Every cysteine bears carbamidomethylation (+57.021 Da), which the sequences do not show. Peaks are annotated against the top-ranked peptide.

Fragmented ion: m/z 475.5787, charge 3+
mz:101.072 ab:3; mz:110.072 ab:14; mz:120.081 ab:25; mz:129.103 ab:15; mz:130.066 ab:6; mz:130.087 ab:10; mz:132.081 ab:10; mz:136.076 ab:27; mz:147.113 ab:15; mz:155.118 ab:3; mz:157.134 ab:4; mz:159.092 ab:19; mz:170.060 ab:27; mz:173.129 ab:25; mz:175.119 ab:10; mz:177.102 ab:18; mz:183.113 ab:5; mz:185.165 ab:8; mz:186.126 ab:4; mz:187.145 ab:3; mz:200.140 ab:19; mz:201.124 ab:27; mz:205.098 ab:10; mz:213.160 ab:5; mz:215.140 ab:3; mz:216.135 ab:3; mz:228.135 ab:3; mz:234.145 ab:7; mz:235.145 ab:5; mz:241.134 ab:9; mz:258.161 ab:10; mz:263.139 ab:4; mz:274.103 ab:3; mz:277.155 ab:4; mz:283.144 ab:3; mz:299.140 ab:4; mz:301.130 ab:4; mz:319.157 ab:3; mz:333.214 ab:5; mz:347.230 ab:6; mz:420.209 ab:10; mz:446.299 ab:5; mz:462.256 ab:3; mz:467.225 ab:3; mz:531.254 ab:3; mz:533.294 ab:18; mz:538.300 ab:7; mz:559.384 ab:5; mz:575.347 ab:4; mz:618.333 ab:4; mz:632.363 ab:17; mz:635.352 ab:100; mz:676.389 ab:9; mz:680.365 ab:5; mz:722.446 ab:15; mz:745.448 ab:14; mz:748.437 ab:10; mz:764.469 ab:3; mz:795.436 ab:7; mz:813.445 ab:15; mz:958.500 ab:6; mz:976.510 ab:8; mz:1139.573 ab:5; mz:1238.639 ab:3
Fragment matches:
- y1, 147.11
- y2, 234.15
- y3, 347.23
- y4, 462.26
- y5, 575.35
- y6, 676.39
- y7, 813.45
- y8, 976.51
- y9, 1139.57
- y10, 1238.64
- y1-H2O, 129.10
- y1-NH3, 130.09
- y2-H2O, 216.14
- y7-H2O, 795.44
- y8-H2O, 958.50
- a2, 258.16
- internal HTLD, 467.23
- immonium H, 110.07
- immonium Y, 136.08
- immonium W, 159.09
Assignment: WVYYHTLDLSK (almost certain, 99%)
Elemental formula: C69H97N15O18; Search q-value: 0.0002; Source protein: ubiquitinyl hydrolase 1 (Tb09.211.4910, Q38D19); Location: 377-387; Protein's organism: Trypanosoma brucei; Order not shown by the fragments: none

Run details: In terms of species, the sample is from Trypanosoma brucei. Sample conditions: material: cells; time: bloodstream form. Proteolysis: trypsin. Recorded on Q Exactive. The peak lists were processed by MaxQuant, which moves fragments of known charge to their 1+ m/z.